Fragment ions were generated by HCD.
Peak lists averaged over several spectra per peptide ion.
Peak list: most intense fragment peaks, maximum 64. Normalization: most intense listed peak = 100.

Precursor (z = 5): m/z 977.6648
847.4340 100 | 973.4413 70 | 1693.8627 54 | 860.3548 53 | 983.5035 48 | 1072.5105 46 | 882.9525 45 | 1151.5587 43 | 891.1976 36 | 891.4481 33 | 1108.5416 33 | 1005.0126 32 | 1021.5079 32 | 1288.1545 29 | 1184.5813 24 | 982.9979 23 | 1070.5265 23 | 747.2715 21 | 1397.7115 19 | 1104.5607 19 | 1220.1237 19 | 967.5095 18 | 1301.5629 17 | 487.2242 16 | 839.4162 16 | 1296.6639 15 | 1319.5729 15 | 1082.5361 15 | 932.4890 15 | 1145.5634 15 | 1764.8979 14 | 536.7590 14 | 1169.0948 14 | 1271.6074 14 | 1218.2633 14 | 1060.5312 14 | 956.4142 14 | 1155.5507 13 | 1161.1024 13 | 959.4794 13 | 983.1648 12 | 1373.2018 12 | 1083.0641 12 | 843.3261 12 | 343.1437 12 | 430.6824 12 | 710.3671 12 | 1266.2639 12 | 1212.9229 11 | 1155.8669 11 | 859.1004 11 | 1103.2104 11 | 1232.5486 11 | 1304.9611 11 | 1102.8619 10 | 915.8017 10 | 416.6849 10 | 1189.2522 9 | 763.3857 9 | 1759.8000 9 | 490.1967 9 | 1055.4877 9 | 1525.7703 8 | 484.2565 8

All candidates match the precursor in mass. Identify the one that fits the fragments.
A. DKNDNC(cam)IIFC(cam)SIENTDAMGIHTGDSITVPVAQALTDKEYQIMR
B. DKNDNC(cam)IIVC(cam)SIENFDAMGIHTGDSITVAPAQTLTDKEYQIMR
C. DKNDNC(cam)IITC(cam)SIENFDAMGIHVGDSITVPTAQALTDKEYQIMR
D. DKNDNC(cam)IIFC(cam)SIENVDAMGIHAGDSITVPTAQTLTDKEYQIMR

Answer: B

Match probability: 99%
Marked peaks: {"b7^2": 430.68, "y7^2": 484.26, "b8^2": 487.22, "C(cam)SIE internal": 490.20, "b9^2": 536.76, "y5": 710.37, "b6": 747.27, "y12^2": 763.39, "y6": 839.42, "b7-NH3": 843.33, "y14^2": 847.43, "y23^3": 859.10, "b7": 860.35, "y15^2": 882.95, "y25^3": 915.80, "y16^2": 932.49, "b8-NH3": 956.41, "y26^3": 959.48, "y7": 967.51, "b8": 973.44, "y27^3": 983.16, "y28^3": 1021.51, "b9-NH3": 1055.49, "y29^3": 1070.53, "b9": 1072.51, "y8": 1082.54, "y19^2": 1083.06, "y30^3": 1108.54, "y31^3": 1151.56, "y21^2": 1169.09, "y32^3": 1189.25, "y33^3": 1218.26, "b10": 1232.55, "y34^3": 1271.61, "y23^2": 1288.15, "y10": 1296.66, "b11-H2O": 1301.56, "b11": 1319.57, "y25^2": 1373.20, "y11": 1397.71, "y12": 1525.77, "y14": 1693.86, "y15": 1764.90}